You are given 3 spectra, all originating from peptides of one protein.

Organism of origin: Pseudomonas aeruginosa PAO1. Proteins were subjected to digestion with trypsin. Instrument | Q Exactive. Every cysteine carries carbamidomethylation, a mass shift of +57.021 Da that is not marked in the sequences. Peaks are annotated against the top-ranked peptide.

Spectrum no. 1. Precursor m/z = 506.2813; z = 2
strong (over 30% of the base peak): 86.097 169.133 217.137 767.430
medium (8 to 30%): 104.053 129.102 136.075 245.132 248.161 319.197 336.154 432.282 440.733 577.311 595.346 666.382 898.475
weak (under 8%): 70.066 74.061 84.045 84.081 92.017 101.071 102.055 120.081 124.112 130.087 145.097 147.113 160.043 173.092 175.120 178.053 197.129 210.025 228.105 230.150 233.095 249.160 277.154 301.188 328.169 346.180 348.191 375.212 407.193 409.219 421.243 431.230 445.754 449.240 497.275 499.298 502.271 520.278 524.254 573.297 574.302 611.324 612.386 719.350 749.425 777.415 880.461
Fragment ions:
- y1, 147.113
- y2, 248.161
- y3, 319.197
- y4, 432.282
- y5, 595.346
- y6, 666.382
- y7, 767.430
- y8, 898.475
- b2, 245.132
- b3, 346.180
- y1-H2O, 129.102
- y1-NH3, 130.087
- y2-H2O, 230.150
- y3-H2O, 301.188
- y7-H2O, 749.425
- y7-H2O++, 375.212
- y8-H2O, 880.461
- y8-H2O++, 440.733
- b3-H2O, 328.169
- a2, 217.137
- precursor-H2O++, 497.275
- TA-CO internal, 145.097
- TA internal, 173.092
- MT internal, 233.095
- YI-CO internal, 249.160
- YI internal, 277.154
- TAY internal, 336.154
- AYI internal, 348.191
- TAYI internal, 449.240
- immonium T, 74.061
- immonium K-NH3, 84.081
- immonium L/I, 86.097
- immonium M, 104.053
- immonium Y, 136.075
Ranking: {"LMTAYIATK": "99%"}

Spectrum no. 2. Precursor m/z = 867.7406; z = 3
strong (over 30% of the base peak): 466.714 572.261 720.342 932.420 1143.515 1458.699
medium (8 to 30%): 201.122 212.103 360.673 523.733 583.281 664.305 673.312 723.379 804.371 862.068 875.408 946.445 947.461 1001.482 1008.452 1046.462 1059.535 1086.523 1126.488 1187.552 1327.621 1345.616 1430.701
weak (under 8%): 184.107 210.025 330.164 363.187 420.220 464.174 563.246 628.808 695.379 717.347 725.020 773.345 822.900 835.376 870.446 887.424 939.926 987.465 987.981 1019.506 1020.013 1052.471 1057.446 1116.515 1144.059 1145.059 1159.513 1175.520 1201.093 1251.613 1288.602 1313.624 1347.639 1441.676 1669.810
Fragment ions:
- y4, 420.220
- y5, 583.281
- y6, 720.342
- y6++, 360.673
- y7, 835.376
- y8, 932.420
- y8++, 466.714
- y9, 1046.462
- y9++, 523.733
- y10, 1143.515
- y10++, 572.261
- y11++, 628.808
- y12, 1313.624
- y17++, 939.926
- y18++, 1008.452
- y21++, 1159.513
- y21+++, 773.345
- b7, 723.379
- b8, 870.446
- b9, 1001.482
- b10, 1116.515
- b11, 1187.552
- b12, 1288.602
- b13, 1345.616
- b13++, 673.312
- b14, 1458.699
- b16, 1669.810
- y10-NH3, 1126.488
- b13-H2O, 1327.621
- b13-H2O++, 664.305
- b14-NH3, 1441.676
- b17-NH3++, 875.408
- a7, 695.379
- a14, 1430.701
- precursor-NH3+++, 862.068
- PN-CO internal, 184.107
- PN internal, 212.103
Ranking: {"LGLTNSHFMDATGLPNPDHYSSAR": "99%"}

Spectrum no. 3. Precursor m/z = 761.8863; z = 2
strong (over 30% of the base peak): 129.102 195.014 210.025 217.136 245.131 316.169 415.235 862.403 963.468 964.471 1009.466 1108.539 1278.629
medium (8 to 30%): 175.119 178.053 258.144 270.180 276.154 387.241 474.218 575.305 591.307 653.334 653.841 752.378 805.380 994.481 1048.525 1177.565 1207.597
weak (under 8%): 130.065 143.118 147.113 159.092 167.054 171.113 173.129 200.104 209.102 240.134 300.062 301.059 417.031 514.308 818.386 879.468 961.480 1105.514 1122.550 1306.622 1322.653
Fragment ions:
- y1, 175.119
- y7, 805.380
- y8, 862.403
- y9, 1009.466
- y10, 1108.539
- y11, 1207.597
- y12, 1278.629
- b2, 245.131
- b3, 316.169
- b4, 415.235
- b5, 514.308
- a2, 217.136
- a4, 387.241
- AV-CO internal, 143.118
- AV internal, 171.113
- QA internal, 200.104
- AVV internal, 270.180
Ranking: {"MIAVVFGTNSEQAR": "99%"}

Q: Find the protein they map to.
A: serine-type D-Ala-D-Ala carboxypeptidase (dacC, G3XD74).

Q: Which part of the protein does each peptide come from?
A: LMTAYIATK (68-76), LGLTNSHFMDATGLPNPDHYSSAR (154-177), MIAVVFGTNSEQAR (248-261).

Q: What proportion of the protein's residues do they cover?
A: 12% of the protein: 47 of 386 residues.